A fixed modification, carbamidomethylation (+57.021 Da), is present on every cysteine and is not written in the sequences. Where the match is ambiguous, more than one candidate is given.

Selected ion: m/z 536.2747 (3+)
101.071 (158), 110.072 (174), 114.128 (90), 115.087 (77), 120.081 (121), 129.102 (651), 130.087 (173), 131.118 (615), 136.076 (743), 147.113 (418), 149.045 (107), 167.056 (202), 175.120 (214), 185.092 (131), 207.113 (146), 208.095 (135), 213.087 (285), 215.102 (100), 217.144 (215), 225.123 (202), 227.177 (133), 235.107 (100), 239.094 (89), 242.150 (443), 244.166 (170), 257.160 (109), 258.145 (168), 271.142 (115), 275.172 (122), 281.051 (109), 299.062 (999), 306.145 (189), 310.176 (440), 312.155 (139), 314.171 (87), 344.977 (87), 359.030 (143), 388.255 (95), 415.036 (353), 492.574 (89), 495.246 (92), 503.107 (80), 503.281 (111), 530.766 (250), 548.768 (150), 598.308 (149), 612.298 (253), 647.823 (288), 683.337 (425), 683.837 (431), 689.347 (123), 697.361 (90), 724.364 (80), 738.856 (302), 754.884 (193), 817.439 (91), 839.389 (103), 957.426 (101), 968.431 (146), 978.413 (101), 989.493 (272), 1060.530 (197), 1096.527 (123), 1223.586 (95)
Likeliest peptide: LQAAYAGDKADDIQK
Confidence: 0.99
Close rivals: none
Modified residues: none | Formula: C69H111N19O25 | Theoretical neutral mass: 1605.7999 Da | Matched intensity: 49% | Bonds covered: 12 of 14 | Source protein: Spectrin beta chain, non-erythrocytic 1 (SPTBN1, Q01082) | Protein positions: 1870-1884 | Species: Homo sapiens | Measured neutral mass: 1605.802 Da
Fragment ions: 147.113 [y1], 275.172 [y2], 388.255 [y3], 503.281 [y4], 689.347 [y6], 817.439 [y7], 495.246 [y9++], 1060.530 [y10], 530.766 [y10++], 1223.586 [y11], 612.298 [y11++], 647.823 [y12++], 683.337 [y13++], 242.150 [b2], 989.493 [b10], 129.102 [y1-H2O], 130.087 [y1-NH3], 257.160 [y2-H2O], 258.145 [y2-NH3], 738.856 [y14-NH3++], 225.123 [b2-NH3], 271.142 [internal QAA], 306.145 [internal AAY], 101.071 [Imm-Q], 136.076 [Imm-Y], 683.837 [y13++ isotope]

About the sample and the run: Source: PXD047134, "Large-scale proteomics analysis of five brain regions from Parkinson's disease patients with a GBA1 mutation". The sample comes from Homo sapiens. Sample details: material: brain tissue; clinical group: idiopathic Parkinson's disease. The digesting enzyme was trypsin. Spectra were recorded on Q Exactive HF using HCD fragmentation.